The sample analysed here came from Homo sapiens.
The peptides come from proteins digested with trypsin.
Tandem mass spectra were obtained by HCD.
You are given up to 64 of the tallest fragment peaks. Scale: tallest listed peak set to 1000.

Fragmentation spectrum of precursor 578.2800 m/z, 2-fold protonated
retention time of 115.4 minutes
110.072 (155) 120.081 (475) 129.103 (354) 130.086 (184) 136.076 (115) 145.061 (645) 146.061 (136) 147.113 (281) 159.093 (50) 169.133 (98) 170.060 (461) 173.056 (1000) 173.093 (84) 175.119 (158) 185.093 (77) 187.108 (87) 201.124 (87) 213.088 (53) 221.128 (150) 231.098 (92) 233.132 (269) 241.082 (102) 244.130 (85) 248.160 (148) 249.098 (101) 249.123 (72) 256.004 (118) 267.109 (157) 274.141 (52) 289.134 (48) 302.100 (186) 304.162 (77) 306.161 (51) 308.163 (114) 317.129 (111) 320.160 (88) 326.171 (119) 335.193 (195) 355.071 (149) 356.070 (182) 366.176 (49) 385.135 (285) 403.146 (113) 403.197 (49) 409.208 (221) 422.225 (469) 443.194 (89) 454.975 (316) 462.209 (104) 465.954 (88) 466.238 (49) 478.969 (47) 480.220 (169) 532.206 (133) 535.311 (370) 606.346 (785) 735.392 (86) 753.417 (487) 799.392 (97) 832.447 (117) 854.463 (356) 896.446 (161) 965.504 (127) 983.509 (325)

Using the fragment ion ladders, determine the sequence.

For the precursor at m/z 578.2800 in charge state 2+, the neutral mass is 1154.545 Da.

y series, read from the C-terminus, starting from water plus a proton (19.018):
y1 147.113: +128.095 = K
y2 248.160: +101.047 = T
y3 335.193: +87.033 = S
y4 422.225: +87.032 = S
y5 535.311: +113.086 = L/I
y6 606.346: +71.035 = A
y7 753.417: +147.071 = F
y8 854.463: +101.046 = T
y9 983.509: +129.046 = E
From: last y ion; to: whole peptide (MH+); difference: 172.04 = a gap that fits D + G (order open)

Starting from a proton (1.007), the b series reads from the N-terminus:
b? 173.056: +172.049 = a gap that fits D + G (order open)
b? 302.100: +129.044 = E
b? 403.146: +101.046 = T

From these steps alone: [gap 172.049]ETFALSSTK. Leu and Ile weigh the same, so both are written L.

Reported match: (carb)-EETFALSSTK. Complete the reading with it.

Gap 172.049 -> (carb)-E (172.048)
The peptide's calculated mass is 1154.546 Da.

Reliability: 0.99
Fragment assignments: [(173.056, "b1"), (606.346, "y6"), (145.061, "a1"), (753.417, "y7"), (120.081, "Imm-F"), (422.225, "y4"), (535.311, "y5"), (854.463, "y8"), (129.103, "y1-18"), (983.509, "y9"), (385.135, "b3-18"), (147.113, "y1"), (335.193, "y3"), (302.100, "b2"), (130.086, "y1-17"), (221.128, "internal TF-28"), (248.160, "y2"), (532.206, "b4-18"), (965.504, "y9-18"), (403.146, "b3"), (231.098, "internal ET"), (320.160, "internal TFA"), (201.124, "internal LS"), (249.123, "internal TF"), (213.088, "internal ET-18")]